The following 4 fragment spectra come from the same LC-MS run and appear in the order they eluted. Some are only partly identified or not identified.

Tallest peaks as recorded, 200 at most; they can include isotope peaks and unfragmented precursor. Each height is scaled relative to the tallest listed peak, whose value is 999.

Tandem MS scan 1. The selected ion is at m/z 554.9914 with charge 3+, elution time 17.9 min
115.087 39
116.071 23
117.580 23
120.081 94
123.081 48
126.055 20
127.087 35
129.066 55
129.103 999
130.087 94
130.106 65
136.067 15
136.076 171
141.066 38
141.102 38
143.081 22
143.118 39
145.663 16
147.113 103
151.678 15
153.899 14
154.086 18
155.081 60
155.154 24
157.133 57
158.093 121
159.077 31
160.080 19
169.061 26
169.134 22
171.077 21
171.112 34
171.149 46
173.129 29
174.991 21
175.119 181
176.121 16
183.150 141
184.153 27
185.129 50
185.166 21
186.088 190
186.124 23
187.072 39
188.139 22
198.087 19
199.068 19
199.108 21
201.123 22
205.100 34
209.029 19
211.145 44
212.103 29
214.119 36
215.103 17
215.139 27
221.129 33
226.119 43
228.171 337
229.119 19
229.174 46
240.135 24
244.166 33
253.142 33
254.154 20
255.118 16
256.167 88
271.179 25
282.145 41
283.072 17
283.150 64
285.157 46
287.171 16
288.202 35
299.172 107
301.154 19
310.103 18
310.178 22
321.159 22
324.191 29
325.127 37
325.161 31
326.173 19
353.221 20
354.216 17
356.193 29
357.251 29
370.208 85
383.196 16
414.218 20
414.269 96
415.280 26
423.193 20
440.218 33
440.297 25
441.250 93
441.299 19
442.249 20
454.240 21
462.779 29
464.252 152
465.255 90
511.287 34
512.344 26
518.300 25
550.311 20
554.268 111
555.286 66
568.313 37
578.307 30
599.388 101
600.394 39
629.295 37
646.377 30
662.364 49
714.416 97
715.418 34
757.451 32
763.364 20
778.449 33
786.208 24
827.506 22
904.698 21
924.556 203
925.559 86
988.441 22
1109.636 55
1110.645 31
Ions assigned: y1 147.113, y3 357.251, y4 414.269, y6 599.388, y7 714.416, y8 827.506, y9 924.556, y9++ 462.779, y11 1109.636, b2 256.167, b3 370.208, b4 441.250, y1-NH3 130.087, y10-NH3++ 518.300, a1 129.103, a2 228.171, GP-CO internal 127.087, IG-CO internal 143.118, GP internal 155.081, AI-CO internal 157.133, NA-CO internal 158.093, IG internal 171.112, PI-CO internal 183.150, AI internal 185.129, NA internal 186.088, GK internal 186.124, ID-CO internal 201.123, PI internal 211.145, VN internal 214.119, QP internal 226.119, ID internal 229.119, VNA internal 285.157, NAI internal 299.172, PID internal 326.173, NAIG internal 356.193, PIDG internal 383.196, PIDGK internal 511.287, PIDGKG internal 568.313, a1 iso1 130.106, PI-CO internal iso1 184.153, a2 iso1 229.174, y6 iso1 600.394, y7 iso1 715.418, y9 iso1 925.559, y11 iso1 1110.645
Assignment: (+57.02)-VVNAIGQPIDGKGPIK
Match confidence: 75%
Not ruled out: none

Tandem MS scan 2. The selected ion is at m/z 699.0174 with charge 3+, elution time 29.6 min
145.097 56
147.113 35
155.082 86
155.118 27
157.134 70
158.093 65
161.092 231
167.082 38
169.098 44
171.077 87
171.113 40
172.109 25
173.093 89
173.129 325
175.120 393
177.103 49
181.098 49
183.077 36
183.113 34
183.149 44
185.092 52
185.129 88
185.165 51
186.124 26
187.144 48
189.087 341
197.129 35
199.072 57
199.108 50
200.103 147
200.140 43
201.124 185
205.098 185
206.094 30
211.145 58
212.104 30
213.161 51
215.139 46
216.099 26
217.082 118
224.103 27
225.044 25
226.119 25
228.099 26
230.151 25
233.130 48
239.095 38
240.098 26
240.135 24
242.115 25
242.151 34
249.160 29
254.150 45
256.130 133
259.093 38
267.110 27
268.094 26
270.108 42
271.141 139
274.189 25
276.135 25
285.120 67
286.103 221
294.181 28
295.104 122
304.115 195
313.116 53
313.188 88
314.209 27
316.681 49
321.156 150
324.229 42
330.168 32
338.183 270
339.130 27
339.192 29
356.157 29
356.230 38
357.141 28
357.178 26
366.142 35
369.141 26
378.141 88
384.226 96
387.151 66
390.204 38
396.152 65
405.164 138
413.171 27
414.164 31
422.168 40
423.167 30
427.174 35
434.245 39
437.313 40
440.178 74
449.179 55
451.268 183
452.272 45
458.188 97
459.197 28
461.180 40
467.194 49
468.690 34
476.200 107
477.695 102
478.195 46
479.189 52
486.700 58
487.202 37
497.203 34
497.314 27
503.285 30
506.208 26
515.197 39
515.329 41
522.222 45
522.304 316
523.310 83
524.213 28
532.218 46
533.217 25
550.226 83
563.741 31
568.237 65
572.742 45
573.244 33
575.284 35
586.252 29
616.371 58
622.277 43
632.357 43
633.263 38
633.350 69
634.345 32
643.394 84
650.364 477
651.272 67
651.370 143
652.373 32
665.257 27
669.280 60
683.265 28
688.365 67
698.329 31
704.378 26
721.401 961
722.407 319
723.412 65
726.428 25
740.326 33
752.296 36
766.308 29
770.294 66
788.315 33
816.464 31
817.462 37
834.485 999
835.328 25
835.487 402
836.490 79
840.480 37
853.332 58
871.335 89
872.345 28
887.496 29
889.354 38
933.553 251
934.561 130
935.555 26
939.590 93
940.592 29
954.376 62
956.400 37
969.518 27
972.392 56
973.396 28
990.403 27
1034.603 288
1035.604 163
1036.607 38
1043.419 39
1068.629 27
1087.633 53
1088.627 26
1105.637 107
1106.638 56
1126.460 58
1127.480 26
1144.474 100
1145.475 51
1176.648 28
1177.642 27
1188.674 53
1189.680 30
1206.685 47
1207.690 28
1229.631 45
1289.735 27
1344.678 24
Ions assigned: y1 175.120, y2 338.183, y3 451.268, y4 522.304, y5 650.364, y6 721.401, y7 834.485, y8 933.553, y9 1034.603, y10 1105.637, y11 1206.685, b2 189.087, b3 304.115, b4 405.164, b5 476.200, b10 889.354, b11 990.403, y1-NH3 158.093, y2-NH3 321.156, y3-NH3 434.245, y6-NH3 704.378, y7-NH3 817.462, y10-H2O 1087.633, y11-H2O 1188.674, y12-H2O 1289.735, b2-H2O 171.077, b3-H2O 286.103, b4-H2O 387.151, b5-H2O 458.188, b9-H2O 770.294, b11-H2O 972.392, b13-H2O 1144.474, a2 161.092, TA-CO internal 145.097, TA-H2O internal 155.082, LA-CO internal 157.134, AQ-CO internal 172.109, TA internal 173.093, TV-CO internal 173.129, TV-H2O internal 183.113, LA internal 185.129, VL-CO internal 185.165, DT-H2O internal 199.072, AQ internal 200.103, TV internal 201.124, VL internal 213.161, DT internal 217.082, AQA internal 271.141, GD(-18.01)GT internal 313.116, LAQ internal 313.188, TVL internal 314.209, D(-18.01)GTT internal 357.141, LAQA internal 384.226, y3 iso1 452.272, y4 iso1 523.310, y5 iso1 651.370, y5 iso2 652.373, y6 iso1 722.407, y6 iso2 723.412, y7 iso1 835.487, y7 iso2 836.490, y8 iso1 934.561, b11-H2O iso1 973.396, y9 iso1 1035.604, y9 iso2 1036.607, y10-H2O iso1 1088.627, y10 iso1 1106.638, b13-H2O iso1 1145.475, y11-H2O iso1 1189.680, y11 iso1 1207.690
Assignment: TSDTAGD(-18.01)GTTTATVLAQAIYR
Match confidence: 55%
Not ruled out: TSDTAGDGT(-18.01)TTATVLAQAIYR [25%]; TSDTAGDGTT(-18.01)TATVLAQAIYR [5%]
Localization is not certain.
Protein: Chaperonin GroEL (groEL, A0A0K2G9S5) | Species: Nitrospira moscoviensis

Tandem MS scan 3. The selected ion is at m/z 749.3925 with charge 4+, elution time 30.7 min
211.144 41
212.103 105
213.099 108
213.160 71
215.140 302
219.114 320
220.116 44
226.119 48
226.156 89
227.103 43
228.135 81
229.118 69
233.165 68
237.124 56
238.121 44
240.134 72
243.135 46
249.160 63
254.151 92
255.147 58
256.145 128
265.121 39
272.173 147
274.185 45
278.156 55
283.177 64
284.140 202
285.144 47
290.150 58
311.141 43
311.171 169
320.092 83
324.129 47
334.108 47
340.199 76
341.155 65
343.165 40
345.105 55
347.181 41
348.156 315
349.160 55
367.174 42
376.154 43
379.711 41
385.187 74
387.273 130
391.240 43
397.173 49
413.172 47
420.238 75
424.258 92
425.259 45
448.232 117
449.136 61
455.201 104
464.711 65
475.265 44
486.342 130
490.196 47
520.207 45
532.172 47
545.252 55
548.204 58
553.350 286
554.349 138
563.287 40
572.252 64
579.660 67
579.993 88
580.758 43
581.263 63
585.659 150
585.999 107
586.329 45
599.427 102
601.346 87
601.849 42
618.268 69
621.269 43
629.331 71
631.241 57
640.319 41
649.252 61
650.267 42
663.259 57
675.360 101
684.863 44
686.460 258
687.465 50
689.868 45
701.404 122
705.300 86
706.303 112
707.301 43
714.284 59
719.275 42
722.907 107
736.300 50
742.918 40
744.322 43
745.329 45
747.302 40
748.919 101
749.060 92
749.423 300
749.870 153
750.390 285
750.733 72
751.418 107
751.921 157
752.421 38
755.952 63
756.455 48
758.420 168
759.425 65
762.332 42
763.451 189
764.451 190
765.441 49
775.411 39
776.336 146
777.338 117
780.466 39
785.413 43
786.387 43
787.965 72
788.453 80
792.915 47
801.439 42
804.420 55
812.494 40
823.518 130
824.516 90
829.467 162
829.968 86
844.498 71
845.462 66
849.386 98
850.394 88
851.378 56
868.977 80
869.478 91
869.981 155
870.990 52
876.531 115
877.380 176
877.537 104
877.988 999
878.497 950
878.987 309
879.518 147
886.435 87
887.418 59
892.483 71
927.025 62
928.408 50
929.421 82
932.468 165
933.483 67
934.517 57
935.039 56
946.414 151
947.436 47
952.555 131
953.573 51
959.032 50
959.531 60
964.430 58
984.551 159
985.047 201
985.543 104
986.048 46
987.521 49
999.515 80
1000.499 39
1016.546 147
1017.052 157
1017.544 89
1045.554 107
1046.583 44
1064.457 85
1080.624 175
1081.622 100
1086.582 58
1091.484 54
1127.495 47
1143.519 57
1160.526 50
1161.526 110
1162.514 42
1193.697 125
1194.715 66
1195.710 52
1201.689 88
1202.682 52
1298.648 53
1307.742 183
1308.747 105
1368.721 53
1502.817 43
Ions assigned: y2 274.185, y3 387.273, y4 486.342, y5 599.427, y6 686.460, y7 823.518, y8 952.555, y9 1080.624, y10 1193.697, y11 1307.742, y12++ 722.907, y13++ 751.418, y15++ 829.467, y16++ 877.988, y16+++ 585.659, b2 215.140, b6 663.259, b7 762.332, b9 964.430, b10 1127.495, y16-H2O++ 868.977, b7-H2O 744.322, b9-H2O 946.414, PGV internal 254.151, PGVG internal 311.171, N(+0.98)GM(+15.99) internal 320.092, GM(+15.99)E internal 334.108, M(+15.99)EV internal 376.154, PGVGH internal 448.232, N(+0.98)GM(+15.99)E internal 449.136, y6 iso1 687.465, y13++ iso1 751.921, y13++ iso2 752.421, y7 iso1 824.516, y15++ iso1 829.968, y16-H2O++ iso1 869.478, y16-H2O++ iso2 869.981, y16++ iso1 878.497, y9 iso1 1081.622, y11 iso1 1308.747
Assignment: LTN(+0.98)GM(+15.99)EVTTYIPGVGHNLQEHSIVLVR
Match confidence: 85%
Not ruled out: none
Formula: C131H212N36O42S | Precursor mass error: +4.3 ppm | Protein: Small ribosomal subunit protein uS12 (rpsL, A0A0K2G9T8) | Species: Nitrospira moscoviensis

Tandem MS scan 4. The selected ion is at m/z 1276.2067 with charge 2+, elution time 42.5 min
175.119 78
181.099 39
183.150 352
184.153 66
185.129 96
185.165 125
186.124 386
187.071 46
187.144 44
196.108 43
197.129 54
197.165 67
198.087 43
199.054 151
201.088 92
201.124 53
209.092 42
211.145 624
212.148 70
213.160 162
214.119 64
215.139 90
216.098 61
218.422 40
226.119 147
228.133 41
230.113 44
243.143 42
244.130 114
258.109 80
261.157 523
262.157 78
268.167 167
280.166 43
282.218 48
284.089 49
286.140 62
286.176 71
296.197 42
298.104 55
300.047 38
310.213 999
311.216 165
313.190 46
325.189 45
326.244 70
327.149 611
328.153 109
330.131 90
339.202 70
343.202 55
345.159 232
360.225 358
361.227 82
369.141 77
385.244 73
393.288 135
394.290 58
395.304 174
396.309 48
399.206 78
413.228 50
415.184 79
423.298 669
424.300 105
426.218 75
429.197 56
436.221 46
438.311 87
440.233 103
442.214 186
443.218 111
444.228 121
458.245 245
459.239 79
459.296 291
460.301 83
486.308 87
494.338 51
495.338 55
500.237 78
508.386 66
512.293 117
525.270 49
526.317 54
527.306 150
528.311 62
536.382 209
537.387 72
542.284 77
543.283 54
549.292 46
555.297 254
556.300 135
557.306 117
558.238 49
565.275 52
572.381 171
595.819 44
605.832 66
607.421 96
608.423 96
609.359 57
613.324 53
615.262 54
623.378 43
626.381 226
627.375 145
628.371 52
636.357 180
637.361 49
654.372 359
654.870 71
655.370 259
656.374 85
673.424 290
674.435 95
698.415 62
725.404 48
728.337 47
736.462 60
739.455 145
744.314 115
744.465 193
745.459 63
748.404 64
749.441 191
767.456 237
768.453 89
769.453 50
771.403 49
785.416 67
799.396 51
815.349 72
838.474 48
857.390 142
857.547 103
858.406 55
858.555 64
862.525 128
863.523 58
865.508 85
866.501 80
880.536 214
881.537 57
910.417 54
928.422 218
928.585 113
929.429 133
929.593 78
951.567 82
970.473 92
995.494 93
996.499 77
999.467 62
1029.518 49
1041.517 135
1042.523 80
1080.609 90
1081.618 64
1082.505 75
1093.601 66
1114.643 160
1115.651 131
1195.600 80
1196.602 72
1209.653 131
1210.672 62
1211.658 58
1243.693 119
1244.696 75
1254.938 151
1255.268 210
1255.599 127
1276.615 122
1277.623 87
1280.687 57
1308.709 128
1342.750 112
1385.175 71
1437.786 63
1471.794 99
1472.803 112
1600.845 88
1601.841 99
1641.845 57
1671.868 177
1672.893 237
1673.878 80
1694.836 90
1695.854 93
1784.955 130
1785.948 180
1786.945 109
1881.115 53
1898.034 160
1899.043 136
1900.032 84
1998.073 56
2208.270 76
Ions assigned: y2 261.157, y3 360.225, y4 459.296, y5 572.381, y6 673.424, y7 744.465, y8 857.547, y9 928.585, y11 1114.643, y12 1243.693, y13 1342.750, y14 1471.794, y15 1600.845, y16 1671.868, y17 1784.955, y18 1898.034, b3 345.159, b4 442.214, b5 555.297, b6 654.372, b7 767.456, b8 880.536, b9 951.567, b10 1080.609, b11 1209.653, b12 1308.709, b13 1437.786, b16 1694.836, y2-H2O 243.143, y2-NH3 244.130, y3-NH3 343.202, b2-H2O 199.054, b3-H2O 327.149, b6-H2O 636.357, b7-H2O 749.441, b8-H2O 862.525, a7 739.455, GEA internal 258.109, LAT-H2O internal 268.167, VEG internal 286.140, LAT internal 286.176, PLV internal 310.213, VVN internal 313.190, LVI internal 326.244, AEE internal 330.131, ATLV internal 385.244, EVEG internal 415.184, PLVI internal 423.298, AEEV internal 429.197, KPLV internal 438.311, IAEE internal 443.218, PLVII internal 536.382, PLVIIA internal 607.421, y2 iso1 262.157, PLV internal iso1 311.216, b3-H2O iso1 328.153, y3 iso1 361.227, PLVI internal iso1 424.300, y4 iso1 460.301, PLVII internal iso1 537.387, b5 iso1 556.300, b6-H2O iso1 637.361, b6 iso1 655.370, b6 iso2 656.374, b7 iso1 768.453, b7 iso2 769.453, y8 iso1 858.555, b8-H2O iso1 863.523, b8 iso1 881.537, y9 iso1 929.593, b10 iso1 1081.618, y11 iso1 1115.651, y12 iso1 1244.696, y14 iso1 1472.803, y15 iso1 1601.841, y17 iso1 1785.948, y17 iso2 1786.945, y18 iso1 1899.043, y18 iso2 1900.032
Assignment: (+27.99)-MGKPLVIIAEEVEGEALATLVVNK
Match confidence: 55%
Not ruled out: MGK(+27.99)PLVIIAEEVEGEALATLVVNK [25%]
Localization is not certain.

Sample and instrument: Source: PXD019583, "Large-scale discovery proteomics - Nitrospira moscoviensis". The sample was obtained from Nitrospira moscoviensis. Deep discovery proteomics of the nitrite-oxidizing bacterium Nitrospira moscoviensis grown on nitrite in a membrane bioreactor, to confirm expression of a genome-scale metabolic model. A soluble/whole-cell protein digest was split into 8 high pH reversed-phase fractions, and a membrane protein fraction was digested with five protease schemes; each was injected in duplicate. Experimental condition: strain: M-1; genome: NZ_CP011801.1; material: cells; medium: NOB mineral salts medium with nitrite; setting: membrane bioreactor, steady state; extract: membrane protein fraction (DDM solubilised). For digestion, trypsin was used. Spectra from Q Exactive.